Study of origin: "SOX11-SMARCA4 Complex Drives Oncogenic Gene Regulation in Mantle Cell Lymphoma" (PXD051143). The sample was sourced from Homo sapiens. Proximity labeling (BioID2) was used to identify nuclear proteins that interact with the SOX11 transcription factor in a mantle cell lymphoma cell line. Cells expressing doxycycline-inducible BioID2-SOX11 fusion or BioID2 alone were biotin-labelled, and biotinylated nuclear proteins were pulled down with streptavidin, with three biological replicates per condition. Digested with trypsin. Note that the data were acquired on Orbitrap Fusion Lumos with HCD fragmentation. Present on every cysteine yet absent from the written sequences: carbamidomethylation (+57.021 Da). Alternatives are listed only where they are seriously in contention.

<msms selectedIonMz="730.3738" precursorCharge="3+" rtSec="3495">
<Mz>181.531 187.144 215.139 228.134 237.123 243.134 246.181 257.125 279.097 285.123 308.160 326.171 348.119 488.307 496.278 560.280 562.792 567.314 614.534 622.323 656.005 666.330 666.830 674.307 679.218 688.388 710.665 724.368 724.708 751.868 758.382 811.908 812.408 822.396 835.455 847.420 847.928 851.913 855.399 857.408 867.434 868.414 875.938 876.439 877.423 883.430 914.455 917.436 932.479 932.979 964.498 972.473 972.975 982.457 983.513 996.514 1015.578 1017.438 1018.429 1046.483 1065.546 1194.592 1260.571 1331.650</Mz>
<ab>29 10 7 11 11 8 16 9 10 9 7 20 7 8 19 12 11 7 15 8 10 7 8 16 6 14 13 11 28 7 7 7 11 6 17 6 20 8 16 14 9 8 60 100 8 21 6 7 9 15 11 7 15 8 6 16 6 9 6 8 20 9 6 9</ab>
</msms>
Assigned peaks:
| m/z | ion |
|---|---|
| 246.181 | y2 +VK |
| 488.307 | y4 +LE |
| 688.388 | y6 +AE |
| 835.455 | y7 +F |
| 964.498 | y8 +E |
| 1065.546 | y9 +T |
| 1194.592 | y10 +E |
| 1331.650 | y11 +H |
| 666.330 | y11^2+ |
| 811.908 | y13^2+ +YK |
| 847.420 | y14^2+ +A |
| 875.938 | y15^2+ +G |
| 932.479 | y16^2+ +L |
| 326.171 | b3 +[-17.0265]-QLT |
| 496.278 | b5 +LG |
| 567.314 | b6 +A |
| 562.792 | b10^2+ |
| 972.473 | b17^2+ |
| 308.160 | b3-H2O |
| 724.368 | prec-H2O^3+ |
| 666.830 | y11^2+ isotope |
| 724.708 | prec-H2O^3+ isotope |
| 812.408 | y13^2+ isotope |
| 876.439 | y15^2+ isotope |
| 932.979 | y16^2+ isotope |
| 972.975 | b17^2+ isotope |
Rank 1: [-17.0265]-QLTLGAYKHETEFAELEVK
Est. probability: 99%
Molecular formula: C100H153N23O32 | Mass error: -2.6 ppm | Share of listed intensity explained: 53% | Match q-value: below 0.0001